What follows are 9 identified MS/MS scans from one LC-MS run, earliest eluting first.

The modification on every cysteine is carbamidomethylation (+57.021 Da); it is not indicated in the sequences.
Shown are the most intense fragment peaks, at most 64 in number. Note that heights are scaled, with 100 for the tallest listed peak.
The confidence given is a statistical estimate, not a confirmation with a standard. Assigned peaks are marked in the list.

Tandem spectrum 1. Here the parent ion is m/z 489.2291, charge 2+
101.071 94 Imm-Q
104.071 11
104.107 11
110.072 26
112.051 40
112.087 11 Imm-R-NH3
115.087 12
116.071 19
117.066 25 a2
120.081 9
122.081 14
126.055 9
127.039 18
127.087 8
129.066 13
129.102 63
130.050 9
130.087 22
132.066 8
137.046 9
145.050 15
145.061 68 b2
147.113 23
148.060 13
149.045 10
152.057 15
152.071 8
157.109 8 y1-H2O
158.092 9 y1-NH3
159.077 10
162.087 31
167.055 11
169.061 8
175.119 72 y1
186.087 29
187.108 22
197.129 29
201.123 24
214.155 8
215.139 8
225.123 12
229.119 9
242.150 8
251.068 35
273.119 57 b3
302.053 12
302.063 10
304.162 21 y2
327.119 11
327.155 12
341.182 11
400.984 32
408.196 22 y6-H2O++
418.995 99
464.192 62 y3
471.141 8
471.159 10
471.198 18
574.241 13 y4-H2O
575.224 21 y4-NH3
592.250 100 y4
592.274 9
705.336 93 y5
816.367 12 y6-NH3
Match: SGQLQCER - 99%

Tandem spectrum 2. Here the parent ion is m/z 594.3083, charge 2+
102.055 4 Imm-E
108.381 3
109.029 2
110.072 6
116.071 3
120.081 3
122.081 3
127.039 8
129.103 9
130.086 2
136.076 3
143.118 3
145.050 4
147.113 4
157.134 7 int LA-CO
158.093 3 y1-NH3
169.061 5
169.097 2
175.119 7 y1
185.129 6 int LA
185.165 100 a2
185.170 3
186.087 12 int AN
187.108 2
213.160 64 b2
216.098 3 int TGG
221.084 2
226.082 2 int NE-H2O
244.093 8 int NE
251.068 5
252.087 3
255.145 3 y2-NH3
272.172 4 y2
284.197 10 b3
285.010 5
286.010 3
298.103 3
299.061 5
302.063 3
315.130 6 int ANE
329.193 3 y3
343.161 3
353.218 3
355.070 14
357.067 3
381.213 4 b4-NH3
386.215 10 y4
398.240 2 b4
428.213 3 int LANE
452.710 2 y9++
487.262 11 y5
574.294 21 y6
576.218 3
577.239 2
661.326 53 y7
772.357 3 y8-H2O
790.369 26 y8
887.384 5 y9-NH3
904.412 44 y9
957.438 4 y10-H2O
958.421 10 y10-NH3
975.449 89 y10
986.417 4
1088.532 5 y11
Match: VLANESSTGGPR - 99%

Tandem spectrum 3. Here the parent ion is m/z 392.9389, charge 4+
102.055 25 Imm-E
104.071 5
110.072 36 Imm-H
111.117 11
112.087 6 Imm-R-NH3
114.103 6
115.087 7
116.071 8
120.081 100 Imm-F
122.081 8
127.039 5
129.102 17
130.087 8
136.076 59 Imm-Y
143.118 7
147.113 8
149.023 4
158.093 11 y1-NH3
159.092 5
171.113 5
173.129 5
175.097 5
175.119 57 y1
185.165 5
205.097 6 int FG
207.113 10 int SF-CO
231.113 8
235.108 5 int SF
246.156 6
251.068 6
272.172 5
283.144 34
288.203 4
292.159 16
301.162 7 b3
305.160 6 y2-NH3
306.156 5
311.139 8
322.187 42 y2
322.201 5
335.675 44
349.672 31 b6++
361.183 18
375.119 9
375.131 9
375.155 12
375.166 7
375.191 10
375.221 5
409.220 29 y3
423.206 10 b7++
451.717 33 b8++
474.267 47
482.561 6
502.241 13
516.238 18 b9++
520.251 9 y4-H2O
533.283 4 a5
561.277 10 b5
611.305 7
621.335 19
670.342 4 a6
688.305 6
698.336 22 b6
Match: SGRPYHFGEESFR - 99%

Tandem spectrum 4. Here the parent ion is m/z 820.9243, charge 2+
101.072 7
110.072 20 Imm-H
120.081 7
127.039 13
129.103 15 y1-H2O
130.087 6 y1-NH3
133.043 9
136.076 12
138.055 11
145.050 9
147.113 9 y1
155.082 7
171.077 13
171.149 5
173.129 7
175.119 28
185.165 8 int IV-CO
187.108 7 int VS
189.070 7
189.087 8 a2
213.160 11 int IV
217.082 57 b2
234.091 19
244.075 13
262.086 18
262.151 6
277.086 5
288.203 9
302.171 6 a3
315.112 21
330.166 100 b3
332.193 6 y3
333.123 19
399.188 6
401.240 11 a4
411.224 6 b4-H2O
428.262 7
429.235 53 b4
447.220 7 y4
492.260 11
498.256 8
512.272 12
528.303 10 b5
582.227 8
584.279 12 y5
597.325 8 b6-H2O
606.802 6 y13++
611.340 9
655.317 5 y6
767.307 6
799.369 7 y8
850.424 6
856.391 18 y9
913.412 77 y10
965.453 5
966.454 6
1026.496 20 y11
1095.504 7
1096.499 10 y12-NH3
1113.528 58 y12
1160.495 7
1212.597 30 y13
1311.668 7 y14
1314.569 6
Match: SEIVVSIGGGSAHDNAK - 99%

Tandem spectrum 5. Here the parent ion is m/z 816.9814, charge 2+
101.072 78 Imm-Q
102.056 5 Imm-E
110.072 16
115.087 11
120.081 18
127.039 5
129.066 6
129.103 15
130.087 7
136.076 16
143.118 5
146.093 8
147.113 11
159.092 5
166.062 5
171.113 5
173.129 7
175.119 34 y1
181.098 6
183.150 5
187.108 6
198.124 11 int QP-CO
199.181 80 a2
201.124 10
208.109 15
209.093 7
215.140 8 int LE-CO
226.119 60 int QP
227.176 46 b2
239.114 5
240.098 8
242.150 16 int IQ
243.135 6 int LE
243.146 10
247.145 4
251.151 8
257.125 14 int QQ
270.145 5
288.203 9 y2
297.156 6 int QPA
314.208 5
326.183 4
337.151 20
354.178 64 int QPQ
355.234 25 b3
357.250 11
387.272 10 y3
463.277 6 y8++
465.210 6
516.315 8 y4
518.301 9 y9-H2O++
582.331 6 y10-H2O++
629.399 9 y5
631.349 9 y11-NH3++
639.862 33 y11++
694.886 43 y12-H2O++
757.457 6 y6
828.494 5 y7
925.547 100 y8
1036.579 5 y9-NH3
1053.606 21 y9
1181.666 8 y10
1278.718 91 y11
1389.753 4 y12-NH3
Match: IIQPQQPAQLEVIR - 99%

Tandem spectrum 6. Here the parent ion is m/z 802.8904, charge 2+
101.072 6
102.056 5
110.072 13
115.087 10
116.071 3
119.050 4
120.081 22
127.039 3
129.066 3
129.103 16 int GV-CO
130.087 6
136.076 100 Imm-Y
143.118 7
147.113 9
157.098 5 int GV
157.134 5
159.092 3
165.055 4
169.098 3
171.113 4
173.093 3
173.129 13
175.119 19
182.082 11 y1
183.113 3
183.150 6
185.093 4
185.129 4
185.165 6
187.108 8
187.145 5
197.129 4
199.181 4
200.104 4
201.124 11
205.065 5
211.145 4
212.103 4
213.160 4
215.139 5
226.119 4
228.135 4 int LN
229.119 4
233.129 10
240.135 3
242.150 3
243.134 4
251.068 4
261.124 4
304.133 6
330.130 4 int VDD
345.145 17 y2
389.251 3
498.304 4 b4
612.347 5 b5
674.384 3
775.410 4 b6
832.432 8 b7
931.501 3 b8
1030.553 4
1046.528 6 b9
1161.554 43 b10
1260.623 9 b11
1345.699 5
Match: DRLLNYGVDDVYY - 99%

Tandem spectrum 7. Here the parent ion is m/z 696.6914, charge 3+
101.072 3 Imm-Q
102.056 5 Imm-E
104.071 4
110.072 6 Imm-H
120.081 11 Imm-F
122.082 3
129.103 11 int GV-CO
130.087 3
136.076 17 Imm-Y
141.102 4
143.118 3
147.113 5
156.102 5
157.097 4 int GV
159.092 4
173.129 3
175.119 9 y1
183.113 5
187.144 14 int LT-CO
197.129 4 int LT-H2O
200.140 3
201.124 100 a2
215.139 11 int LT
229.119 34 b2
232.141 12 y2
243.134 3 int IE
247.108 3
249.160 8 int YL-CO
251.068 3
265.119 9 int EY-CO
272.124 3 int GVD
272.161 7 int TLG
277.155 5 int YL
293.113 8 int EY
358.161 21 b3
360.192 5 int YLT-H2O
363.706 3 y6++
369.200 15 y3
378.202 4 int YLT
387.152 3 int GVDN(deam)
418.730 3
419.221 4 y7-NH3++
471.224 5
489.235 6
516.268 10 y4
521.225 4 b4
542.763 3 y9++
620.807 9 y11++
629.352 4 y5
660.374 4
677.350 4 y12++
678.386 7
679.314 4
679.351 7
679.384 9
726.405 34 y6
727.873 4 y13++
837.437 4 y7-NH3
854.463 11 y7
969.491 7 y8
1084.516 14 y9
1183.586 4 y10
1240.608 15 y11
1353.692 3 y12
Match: N(deam)IEYLTLGVDN(deam)QPLFHGR - 95%

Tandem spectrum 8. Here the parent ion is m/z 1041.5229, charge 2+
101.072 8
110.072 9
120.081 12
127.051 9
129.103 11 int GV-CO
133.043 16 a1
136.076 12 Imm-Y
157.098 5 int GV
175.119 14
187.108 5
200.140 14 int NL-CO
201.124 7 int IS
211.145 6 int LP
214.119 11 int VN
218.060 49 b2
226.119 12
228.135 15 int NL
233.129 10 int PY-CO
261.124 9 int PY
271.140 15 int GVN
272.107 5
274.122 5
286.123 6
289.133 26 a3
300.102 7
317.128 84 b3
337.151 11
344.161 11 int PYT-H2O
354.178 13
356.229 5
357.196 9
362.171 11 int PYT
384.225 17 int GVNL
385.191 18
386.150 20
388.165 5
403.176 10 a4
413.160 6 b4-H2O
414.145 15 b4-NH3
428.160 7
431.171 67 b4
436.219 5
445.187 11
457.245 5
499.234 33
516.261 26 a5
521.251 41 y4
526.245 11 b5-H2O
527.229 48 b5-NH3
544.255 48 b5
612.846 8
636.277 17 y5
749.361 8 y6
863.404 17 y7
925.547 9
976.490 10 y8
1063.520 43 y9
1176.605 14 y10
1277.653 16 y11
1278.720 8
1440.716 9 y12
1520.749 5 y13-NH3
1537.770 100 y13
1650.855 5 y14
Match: CGVNLPYTISLNIDCSRV at M+1 - 99%

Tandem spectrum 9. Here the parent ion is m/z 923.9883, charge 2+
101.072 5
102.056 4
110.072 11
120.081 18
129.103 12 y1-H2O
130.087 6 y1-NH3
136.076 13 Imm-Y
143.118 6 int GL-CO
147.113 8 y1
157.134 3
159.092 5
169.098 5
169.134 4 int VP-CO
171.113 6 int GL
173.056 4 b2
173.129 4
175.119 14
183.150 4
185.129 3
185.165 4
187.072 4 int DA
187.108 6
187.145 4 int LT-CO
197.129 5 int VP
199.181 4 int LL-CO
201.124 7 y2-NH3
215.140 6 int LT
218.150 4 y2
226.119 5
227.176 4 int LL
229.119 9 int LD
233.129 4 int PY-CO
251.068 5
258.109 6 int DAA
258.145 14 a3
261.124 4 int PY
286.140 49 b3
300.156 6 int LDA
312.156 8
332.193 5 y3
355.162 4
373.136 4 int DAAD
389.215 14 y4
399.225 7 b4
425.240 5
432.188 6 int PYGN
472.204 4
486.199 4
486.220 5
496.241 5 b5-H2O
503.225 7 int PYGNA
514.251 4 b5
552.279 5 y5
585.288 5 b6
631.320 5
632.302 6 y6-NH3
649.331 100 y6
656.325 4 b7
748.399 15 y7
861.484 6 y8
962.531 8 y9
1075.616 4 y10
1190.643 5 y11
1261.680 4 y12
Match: DGLLDAADLTLVPYGNAK at M+1 - 99%

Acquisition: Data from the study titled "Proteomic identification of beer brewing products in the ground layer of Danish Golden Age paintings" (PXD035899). Palaeoproteomic analysis of the ground layer of canvas paintings from the Danish Golden Age, to identify the protein-based materials used. Samples from ten paintings were digested and measured by LC-MS/MS alongside laboratory blanks, and the data were also processed with a metabolomics workflow. Recorded for this sample: material: painting ground layer (canvas). Digest: trypsin. The measurements used Q Exactive HF as the mass spectrometer and HCD for fragmentation.